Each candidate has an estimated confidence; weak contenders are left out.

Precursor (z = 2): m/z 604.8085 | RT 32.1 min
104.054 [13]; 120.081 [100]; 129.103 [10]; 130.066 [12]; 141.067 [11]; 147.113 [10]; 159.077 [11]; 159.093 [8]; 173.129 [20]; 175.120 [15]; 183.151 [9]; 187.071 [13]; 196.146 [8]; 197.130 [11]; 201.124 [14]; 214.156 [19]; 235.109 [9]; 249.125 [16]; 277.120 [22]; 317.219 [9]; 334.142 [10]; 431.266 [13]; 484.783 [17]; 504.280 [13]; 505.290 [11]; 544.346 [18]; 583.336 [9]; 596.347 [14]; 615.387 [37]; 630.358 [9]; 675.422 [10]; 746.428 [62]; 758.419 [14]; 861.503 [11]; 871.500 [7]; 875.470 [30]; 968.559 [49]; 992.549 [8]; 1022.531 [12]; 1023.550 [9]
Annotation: y1 +K = 147.113; y3 +GI = 317.219; y4 +N = 431.266; y5 +L = 544.346; y6 +A = 615.387; y7 +M = 746.428; y8 +E = 875.470; y9 +F = 1022.531; b2 +AD = 187.071; b3 +F = 334.142; y1-H2O = 129.103; a2 = 159.077; internal FE-CO = 249.125; internal FE = 277.120; imm. M = 104.054; imm. F = 120.081
Best candidate: ADFEMALNGIK
Confidence: 0.99
Mods: none
Elemental formula: C53H85N13O17S
Precursor mass error: +9.7 ppm
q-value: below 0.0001
Observed mass: 1207.602 Da
Likely also present: QLPLQELVNR/2 at m/z 605.35, with y1 = 175.120; y5 = 630.358; y6 = 758.419; y7 = 871.500; y8 = 968.559

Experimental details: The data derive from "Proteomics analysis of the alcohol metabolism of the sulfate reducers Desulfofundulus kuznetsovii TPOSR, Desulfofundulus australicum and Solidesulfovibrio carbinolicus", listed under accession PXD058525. Sample details: material: cells; genotype: wild type; treatment: electron donor: methanol; dose: 20 mM; medium: sulfate basal medium with cobalt and vitamin B12; time: mid-exponential phase. The protease used was trypsin. MS instrument: Orbitrap Exploris 480 | fragmentation: HCD.